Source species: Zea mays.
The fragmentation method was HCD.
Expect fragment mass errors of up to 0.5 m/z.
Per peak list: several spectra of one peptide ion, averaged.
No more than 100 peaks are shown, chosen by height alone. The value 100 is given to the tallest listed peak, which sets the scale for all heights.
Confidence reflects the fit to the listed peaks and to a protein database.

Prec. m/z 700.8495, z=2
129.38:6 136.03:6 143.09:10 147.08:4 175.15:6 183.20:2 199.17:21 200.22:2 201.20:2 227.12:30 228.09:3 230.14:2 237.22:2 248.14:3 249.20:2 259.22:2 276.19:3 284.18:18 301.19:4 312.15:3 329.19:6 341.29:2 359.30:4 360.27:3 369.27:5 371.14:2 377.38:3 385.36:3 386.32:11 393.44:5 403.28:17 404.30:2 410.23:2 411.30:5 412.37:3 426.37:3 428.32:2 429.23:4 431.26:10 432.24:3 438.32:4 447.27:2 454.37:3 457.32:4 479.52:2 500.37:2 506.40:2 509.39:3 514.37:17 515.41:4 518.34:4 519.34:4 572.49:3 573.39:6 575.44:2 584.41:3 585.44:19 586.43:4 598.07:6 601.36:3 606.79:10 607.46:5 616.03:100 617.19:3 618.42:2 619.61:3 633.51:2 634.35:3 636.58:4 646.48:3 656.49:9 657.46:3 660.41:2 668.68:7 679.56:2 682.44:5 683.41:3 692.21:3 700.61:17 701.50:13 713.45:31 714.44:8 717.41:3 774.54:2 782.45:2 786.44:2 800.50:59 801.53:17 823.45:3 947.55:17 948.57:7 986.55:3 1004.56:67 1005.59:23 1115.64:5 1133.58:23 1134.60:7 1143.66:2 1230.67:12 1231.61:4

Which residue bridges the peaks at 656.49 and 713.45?
The gap comes to 56.96. The residue that fits is glycine (G), residue mass 57.02.

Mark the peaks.
175.15	y_1 +R
329.19	y_3 +PG
386.32	y_4 +G
457.32	y_5 +A
514.37	y_6 +G
585.44	y_7 +A
656.49	y_8 +A
713.45	y_9 +G
800.50	y_10 +S
947.55	y_11 +F
1004.56	y_12 +G
1133.58	y_13 +E
1230.67	y_14 +P
616.03	y_14²⁺
454.37	b_5
601.36	b_6 +F
782.45	y_10-H2O
986.55	y_12-H2O
1115.64	y_13-H2O
143.09	a_2
426.37	a_5
573.39	a_6
660.41	a_7
717.41	a_8
515.41	y_6 M+1
586.43	y_7 M+1
657.46	y_8 M+1
714.44	y_9 M+1
801.53	y_10 M+1
948.57	y_11 M+1
1005.59	y_12 M+1
1134.60	y_13 M+1
1231.61	y_14 M+1

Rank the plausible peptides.
GLPEGFSGAAGAGPGR
Match probability: 0.99
Not ruled out: none close

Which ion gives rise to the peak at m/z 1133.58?
At m/z 1133.58: y_13, corresponding to the last 13 residues (EGFSGAAGAGPGR), charge 1+.

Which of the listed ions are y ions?
y1, y3, y4, y5, y6, y7, y8, y9, y10, y11, y12, y13 and y14.

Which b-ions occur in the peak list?
b5 and b6.

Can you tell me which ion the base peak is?
mz=616.03; ion=y_14²⁺; description=the last 14 residues (PEGFSGAAGAGPGR), charge 2+